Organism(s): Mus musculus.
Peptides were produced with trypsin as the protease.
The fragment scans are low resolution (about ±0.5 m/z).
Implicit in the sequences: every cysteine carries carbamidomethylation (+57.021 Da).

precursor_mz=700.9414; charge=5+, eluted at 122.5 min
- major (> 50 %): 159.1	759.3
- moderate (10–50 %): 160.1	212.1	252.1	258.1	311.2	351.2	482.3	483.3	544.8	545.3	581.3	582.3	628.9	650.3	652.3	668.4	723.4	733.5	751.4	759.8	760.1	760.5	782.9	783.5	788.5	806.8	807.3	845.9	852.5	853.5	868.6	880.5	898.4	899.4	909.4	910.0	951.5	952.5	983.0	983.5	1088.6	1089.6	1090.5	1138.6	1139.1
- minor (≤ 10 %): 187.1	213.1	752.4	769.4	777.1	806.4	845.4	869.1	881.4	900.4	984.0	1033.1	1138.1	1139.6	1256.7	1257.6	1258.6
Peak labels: 159.1 -> imm(W) | 252.1 -> b2 | 351.2 -> b3 | 482.3 -> y4 or b4 | 544.8 -> y10^2+ | 581.3 -> b5 | 582.3 -> b5 13C | 628.9 -> y12^2+ | 650.3 -> b6-H2O | 652.3 -> y6 | 668.4 -> b6 | 723.4 -> y7 | 751.4 -> b7-H2O | 759.3 -> y21^3+ or y14^2+ | 769.4 -> b7 | 806.8 -> y23^3+ | 845.9 -> y16^2+ | 852.5 -> y8 | 853.5 -> y8 13C | 880.5 -> b8-H2O | 898.4 -> b8 | 899.4 -> b8 13C | 909.4 -> y17^2+ | 951.5 -> y9 | 952.5 -> y9 13C | 983.0 -> y18^2+ | 1088.6 -> y10 | 1138.1 -> y21^2+ | 1256.7 -> y12 | 1257.6 -> y12 13C
First choice: HNVMVSTEWAAPNVFKDGFNPAHVEAGLYGSR
Confidence in the match: high
Mods: none | Formula: C157H230N44O46S | Theoretical neutral mass: 3499.6732 Da | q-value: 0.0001